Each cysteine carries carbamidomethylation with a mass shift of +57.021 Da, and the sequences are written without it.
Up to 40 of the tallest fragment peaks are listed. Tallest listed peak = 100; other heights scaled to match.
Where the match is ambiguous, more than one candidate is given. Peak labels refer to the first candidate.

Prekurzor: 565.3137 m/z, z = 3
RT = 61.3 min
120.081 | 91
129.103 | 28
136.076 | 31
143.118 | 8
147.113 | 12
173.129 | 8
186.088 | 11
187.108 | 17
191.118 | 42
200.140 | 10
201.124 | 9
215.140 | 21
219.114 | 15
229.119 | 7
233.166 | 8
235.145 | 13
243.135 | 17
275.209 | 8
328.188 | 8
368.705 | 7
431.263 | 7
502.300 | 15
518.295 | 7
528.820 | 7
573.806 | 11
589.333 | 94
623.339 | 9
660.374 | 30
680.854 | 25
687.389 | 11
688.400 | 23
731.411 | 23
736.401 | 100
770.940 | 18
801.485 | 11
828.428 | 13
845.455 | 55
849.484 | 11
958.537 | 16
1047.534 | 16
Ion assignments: y1 at 147.11 | y4 at 431.26 | y5 at 502.30 | y7 at 736.40 | y7 2+ at 368.71 | y8 at 849.48 | b5 at 589.33 | b6 at 660.37 | b7 at 731.41 | b8 at 845.46 | b9 at 958.54 | y1-H2O at 129.10 | b8-NH3 at 828.43 | b12-H2O 2+ at 623.34 | b13-NH3 2+ at 680.85 | internal-AN at 186.09 | internal-FA-CO at 191.12 | internal-EL-CO at 215.14 | internal-FA at 219.11 | internal-EL at 243.14 | F immonium at 120.08
Suggested sequence: KFAELAANIFSANGIK (confident)
Modifications: none
Molecular formula: C78H124N20O22
Mass error: -0.4 ppm
Bond coverage: 8 of 15
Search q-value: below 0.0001
Stretches of unproven order: K1-L5, F10-S11, N13-I15

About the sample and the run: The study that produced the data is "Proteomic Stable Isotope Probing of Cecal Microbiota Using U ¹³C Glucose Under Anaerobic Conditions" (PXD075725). Sample details: organism: mouse cecal microbiota; treatment: 100% U-13C glucose labelling; medium: deoxygenated M9 medium with 0.3 g/L sodium thioglycolate; setting: anaerobic incubation. Protease for the digest: trypsin. Instrument: Orbitrap Fusion Lumos; fragmentation: HCD.